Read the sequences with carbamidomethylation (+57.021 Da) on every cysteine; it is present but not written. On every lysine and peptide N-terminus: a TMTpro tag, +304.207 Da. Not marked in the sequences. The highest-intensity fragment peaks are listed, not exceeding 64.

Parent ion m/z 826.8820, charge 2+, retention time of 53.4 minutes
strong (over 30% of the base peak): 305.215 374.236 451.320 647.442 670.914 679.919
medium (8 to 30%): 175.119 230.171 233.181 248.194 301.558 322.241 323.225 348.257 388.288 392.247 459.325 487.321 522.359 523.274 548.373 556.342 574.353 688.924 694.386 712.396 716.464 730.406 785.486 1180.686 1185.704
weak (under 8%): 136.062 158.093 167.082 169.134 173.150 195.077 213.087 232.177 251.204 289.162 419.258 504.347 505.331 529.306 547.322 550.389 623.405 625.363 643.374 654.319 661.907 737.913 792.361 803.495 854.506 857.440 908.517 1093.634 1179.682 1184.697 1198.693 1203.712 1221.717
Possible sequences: {"SLS(+79.97)S(+79.97)S(+79.97)PVK": 0.80, "S(+79.97)LS(+79.97)SS(+79.97)PVK": 0.15}
The fragments leave the site open.
Species: Mus musculus
Observed mass: 1651.749 Da
Labelled peaks under the best match:
305.215 cleaved tag
392.247 b1
451.320 y1
487.321 b2-H2O
505.331 b2
550.389 y2
574.353 b3-H3PO4
647.442 y3
654.319 b3-H2O
716.464 y4-H3PO4

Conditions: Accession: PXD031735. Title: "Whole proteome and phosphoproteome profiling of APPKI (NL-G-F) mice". The analysed material came from Mus musculus. Brain proteome and phosphoproteome of APP knock-in (NL-G-F) mice were profiled with TMT labelling and compared with wild type controls to understand molecular changes in amyloid pathology. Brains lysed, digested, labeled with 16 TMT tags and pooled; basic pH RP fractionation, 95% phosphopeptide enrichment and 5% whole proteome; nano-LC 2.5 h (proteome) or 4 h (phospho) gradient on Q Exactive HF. Experimental condition: material: brain. Peptides were generated by digestion with trypsin. Instrument: Q Exactive HF, HCD.